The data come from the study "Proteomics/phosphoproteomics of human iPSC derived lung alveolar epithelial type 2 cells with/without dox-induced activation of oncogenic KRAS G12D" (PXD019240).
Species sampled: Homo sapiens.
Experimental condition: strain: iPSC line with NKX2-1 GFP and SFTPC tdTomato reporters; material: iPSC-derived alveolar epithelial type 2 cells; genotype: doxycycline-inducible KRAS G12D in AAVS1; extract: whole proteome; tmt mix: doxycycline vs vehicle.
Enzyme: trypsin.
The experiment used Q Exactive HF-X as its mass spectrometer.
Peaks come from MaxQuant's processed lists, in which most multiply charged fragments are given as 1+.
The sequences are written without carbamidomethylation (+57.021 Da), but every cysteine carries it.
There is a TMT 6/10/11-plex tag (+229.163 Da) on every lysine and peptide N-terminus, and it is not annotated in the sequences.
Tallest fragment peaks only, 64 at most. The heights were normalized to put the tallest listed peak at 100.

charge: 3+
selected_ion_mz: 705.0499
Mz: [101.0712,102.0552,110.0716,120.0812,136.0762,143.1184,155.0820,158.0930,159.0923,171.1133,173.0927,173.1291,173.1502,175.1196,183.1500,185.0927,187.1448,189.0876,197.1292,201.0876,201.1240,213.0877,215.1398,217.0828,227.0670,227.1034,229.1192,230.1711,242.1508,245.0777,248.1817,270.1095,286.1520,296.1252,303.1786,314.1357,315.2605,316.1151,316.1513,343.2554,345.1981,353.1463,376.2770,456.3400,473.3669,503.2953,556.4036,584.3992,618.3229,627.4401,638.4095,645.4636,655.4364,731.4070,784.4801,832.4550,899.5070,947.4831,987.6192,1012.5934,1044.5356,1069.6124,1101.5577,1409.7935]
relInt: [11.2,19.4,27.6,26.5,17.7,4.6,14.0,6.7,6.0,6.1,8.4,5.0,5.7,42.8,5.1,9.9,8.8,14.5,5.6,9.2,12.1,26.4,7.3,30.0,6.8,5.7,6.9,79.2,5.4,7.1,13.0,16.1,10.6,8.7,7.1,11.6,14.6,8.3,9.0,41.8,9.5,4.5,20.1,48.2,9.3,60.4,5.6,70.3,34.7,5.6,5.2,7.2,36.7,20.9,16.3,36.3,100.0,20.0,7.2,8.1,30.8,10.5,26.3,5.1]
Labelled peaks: 101.0712 Imm-Q, 102.0552 Imm-E, 143.1184 internal LG-CO, 155.0820 internal GP, 158.0930 y1-NH3, 171.1133 internal LG, 173.0927 internal AE-CO, 173.1291 internal SL-CO, 175.1196 y1, 185.0927 internal PD-CO, 187.1448 internal TL-CO, 189.0876 internal DT-CO, 197.1292 internal TL-H2O, 201.0876 internal AE, 201.1240 internal SL, 213.0877 internal PD, 215.1398 internal TL, 217.0828 internal DT, 227.0670 internal ED-H2O, 229.1192 internal DL, 230.1711 whole tag, 242.1508 internal LQ, 245.0777 internal ED, 270.1095 internal GPD, 286.1520 y2-NH3, 296.1252 internal PDT-H2O, 303.1786 y2, 314.1357 internal PDT, 315.2605 a1, 316.1151 internal AED, 316.1513 internal LDS, 343.2554 b1, 456.3400 b2, 503.2953 y4, 556.4036 a3, 584.3992 b3, 618.3229 y5, 627.4401 a4, 638.4095 b4-NH3, 655.4364 b4, 731.4070 y6, 784.4801 b5, 832.4550 y7, 899.5070 b6, 947.4831 y8, 1012.5934 b7, 1044.5356 y9, 1069.6124 b8, 1101.5577 y10
Rank 1: LLQAEDLGPDTLDSLQR [99%]
Formula: C88[13C]4H154N23[15N]O32; Monoisotopic mass: 2112.1266 Da; Precursor mass error: +0.6 ppm; Source protein: AP-5 complex subunit zeta-1 (AP5Z1, O43299); Measured neutral mass: 2112.128 Da